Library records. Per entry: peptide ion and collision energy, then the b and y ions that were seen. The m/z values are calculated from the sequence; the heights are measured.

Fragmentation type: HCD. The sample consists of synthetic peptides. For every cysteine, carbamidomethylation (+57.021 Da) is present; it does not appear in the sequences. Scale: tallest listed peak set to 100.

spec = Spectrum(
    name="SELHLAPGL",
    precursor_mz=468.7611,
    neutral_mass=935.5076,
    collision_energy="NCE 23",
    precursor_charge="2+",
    masses=[651.3461, 286.1761, 805.4203, 132.1019, 580.3090, 374.7030, 403.2138, 467.2249, 720.4403, 217.0819, 357.2133, 189.1234, 326.1767, 748.3988, 607.3562],
    heights=[100, 93, 37, 22, 16, 9, 6, 6, 6, 5, 5, 4, 3, 3, 1],
    assignment=["b6", "y3", "b8", "y1", "b5", "b7^2", "b8^2", "b4", "y7", "b2", "y4", "y2", "b6^2", "b7", "y6"]
)

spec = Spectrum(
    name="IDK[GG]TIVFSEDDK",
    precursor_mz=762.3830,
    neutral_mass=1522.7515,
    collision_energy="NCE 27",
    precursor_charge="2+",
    masses=[1053.5099, 839.3781, 740.3098, 952.4622, 648.3275, 593.2413, 705.8410, 471.2562, 784.4564, 262.1397, 572.3038, 685.3879, 931.5247, 1410.6747, 147.1128, 377.1667, 506.2093],
    heights=[100, 89, 79, 74, 52, 47, 39, 34, 22, 21, 21, 20, 18, 17, 14, 14, 9],
    assignment=["y9", "y7", "y6", "y8", "y10^2", "y5", "y11^2", "b3", "b6", "y2", "b4", "b5", "b7", "y11", "y1", "y3", "y4"]
)

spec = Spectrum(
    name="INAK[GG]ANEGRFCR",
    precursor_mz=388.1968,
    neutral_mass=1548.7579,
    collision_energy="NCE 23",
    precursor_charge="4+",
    masses=[505.2353, 479.5652, 441.5509, 469.7167, 348.1739, 412.6952, 626.3042, 228.1343, 661.8228, 417.8719, 428.2196, 271.1583, 299.1714, 175.1190, 541.3093, 612.3464],
    heights=[100, 64, 61, 40, 25, 23, 23, 13, 10, 8, 7, 5, 4, 2, 1, 1],
    assignment=["y8^2", "y11^3", "y10^3", "y7^2", "y5^2", "y6^2", "y9^2", "b2", "y10^2", "y9^3", "b7^2", "b4^2", "b3", "y1", "b4", "b5"]
)

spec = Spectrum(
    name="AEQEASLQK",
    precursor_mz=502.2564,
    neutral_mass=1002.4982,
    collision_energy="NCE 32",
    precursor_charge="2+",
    masses=[201.0870, 675.3672, 803.4258, 546.3246, 475.2875, 147.1128, 275.1714, 329.1456, 388.2554, 402.2165],
    heights=[100, 77, 75, 62, 52, 37, 24, 17, 14, 14],
    assignment=["b2", "y6", "y7", "y5", "y4", "y1", "y2", "b3", "y3", "y7^2"]
)

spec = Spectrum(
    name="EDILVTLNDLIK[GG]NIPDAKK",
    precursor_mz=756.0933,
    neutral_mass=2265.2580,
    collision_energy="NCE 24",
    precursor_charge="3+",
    masses=[848.9832, 898.5175, 955.0595, 358.1609, 245.0768, 798.4594, 471.2449, 741.9174, 558.3246, 1011.6015, 570.3134, 785.4516, 1027.5895, 346.2449, 514.2984, 1069.1150, 1140.6736, 275.2078, 570.8404, 684.8959, 1239.6831],
    heights=[100, 82, 45, 20, 15, 14, 11, 11, 10, 8, 6, 3, 3, 2, 2, 2, 2, 1, 1, 1, 1],
    assignment=["y14^2", "y15^2", "y16^2", "b3", "b2", "y13^2", "b4", "y12^2", "y5", "y17^2", "b5", "y7", "y8", "y3", "y8^2", "y18^2", "y9", "y2", "y9^2", "y11^2", "b11"]
)

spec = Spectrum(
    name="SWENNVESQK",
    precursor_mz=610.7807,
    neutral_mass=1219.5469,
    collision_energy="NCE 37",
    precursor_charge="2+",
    masses=[274.1186, 362.2034, 491.2460, 947.4429, 818.4003, 147.1128, 590.3144, 704.3574, 275.1714, 403.1612, 474.2251],
    heights=[100, 88, 56, 44, 29, 24, 22, 17, 15, 7, 7],
    assignment=["b2", "y3", "y4", "y8", "y7", "y1", "y5", "y6", "y2", "b3", "y8^2"]
)